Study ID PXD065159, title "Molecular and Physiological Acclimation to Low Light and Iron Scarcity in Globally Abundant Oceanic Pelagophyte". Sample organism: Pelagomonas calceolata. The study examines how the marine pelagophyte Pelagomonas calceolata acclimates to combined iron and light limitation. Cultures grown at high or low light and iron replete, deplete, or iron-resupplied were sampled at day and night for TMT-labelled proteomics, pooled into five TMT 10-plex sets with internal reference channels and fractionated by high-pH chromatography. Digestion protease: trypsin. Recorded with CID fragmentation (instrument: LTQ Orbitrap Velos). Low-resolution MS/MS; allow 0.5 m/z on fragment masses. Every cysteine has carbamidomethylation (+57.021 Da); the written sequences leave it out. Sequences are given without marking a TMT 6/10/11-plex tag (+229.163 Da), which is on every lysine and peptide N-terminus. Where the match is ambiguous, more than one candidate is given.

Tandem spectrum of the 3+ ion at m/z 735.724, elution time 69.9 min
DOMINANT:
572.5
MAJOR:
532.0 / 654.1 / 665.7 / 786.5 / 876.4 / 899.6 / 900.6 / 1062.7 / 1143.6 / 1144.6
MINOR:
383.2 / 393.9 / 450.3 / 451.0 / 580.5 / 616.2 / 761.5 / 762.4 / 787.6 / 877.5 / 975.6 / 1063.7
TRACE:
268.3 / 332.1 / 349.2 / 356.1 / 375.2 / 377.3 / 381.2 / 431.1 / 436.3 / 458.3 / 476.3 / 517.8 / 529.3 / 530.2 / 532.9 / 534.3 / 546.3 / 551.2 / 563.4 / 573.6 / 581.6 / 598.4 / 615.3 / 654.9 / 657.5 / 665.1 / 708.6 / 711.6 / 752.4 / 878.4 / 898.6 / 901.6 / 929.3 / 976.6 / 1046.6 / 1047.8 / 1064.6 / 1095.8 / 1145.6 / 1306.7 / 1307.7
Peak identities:
ion	m/z
y3	349.2
y4	436.3
y5	551.2
y7	761.5
y7++	381.2
y8	876.4
y9	975.6
y10	1046.6
y11	1143.6
y11++	572.5
y12	1306.7
y12++	654.1
b2	458.3
b3	529.3
b6	786.5
b6++	393.9
b7	899.6
b7++	450.3
b8	1062.7
b8++	532.0
b9++	580.5
b10++	616.2
b11++	665.7
b16++	929.3
y5-NH3	534.3
b4-H2O	598.4
b3 iso1	530.2
b6 iso1	787.6
y8 iso1	877.5
b7 iso1	900.6
y9 iso1	976.6
b8 iso1	1063.7
y11 iso1	1144.6
y12 iso1	1307.7
Match: DIASLGIYPAVDPLDSSSR [firm]
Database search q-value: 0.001 | From protein: ATP synthase subunit beta (PECAL_5P13680, A0A8J2STP4) | Organism: Pelagomonas calceolata